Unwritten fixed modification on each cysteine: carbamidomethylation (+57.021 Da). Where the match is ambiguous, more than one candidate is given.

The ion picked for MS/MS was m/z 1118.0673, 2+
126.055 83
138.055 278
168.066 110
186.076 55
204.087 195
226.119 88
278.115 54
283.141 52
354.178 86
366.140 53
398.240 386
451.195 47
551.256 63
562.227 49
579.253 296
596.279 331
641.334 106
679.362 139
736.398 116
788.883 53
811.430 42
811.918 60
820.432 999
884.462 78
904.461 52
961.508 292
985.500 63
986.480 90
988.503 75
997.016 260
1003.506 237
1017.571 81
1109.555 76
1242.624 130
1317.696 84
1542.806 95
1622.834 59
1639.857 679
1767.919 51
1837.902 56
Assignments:
398.24	y4
736.40	y8
961.51	y10 +PQ
1317.70	y14
1542.81	y16 +PQ
1639.86	y17 +P
820.43	y17²⁺
1767.92	y19 +GA
884.46	y19²⁺
997.02	y21²⁺ +PQ
596.28	b7
1837.90	b20
1622.83	y17-NH3
811.43	y17-H2O²⁺
811.92	y17-NH3²⁺
988.50	y21-NH3²⁺
451.20	b5-NH3
579.25	b7-NH3
1109.56	p-NH3²⁺
226.12	internal PQ
283.14	internal PQG
354.18	internal PQGA
551.26	internal PPQGGN
Peptide matches: {"AGNPQGAPPQGGNKPQGPPSPPGK": "90%"}
Modifications: none | Error: +0.4 ppm | Share of listed intensity explained: 70% | Cleavages seen: 8 of 23 | Organism: Homo sapiens | Precursor neutral mass: 2234.120 Da | Residues the ladder does not order: A1-N3, P4-Q5, G6-A7, P9-Q10, G11-K14, P15-Q16, G17-S20, P21-K24

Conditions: Sample origin: Homo sapiens. Recorded for this sample: material: stimulated saliva; extract: LysC and trypsin digest; method: nano-LC C18 reversed phase, Q Exactive HF, top12 DDA HCD. Fragmentation technique: HCD.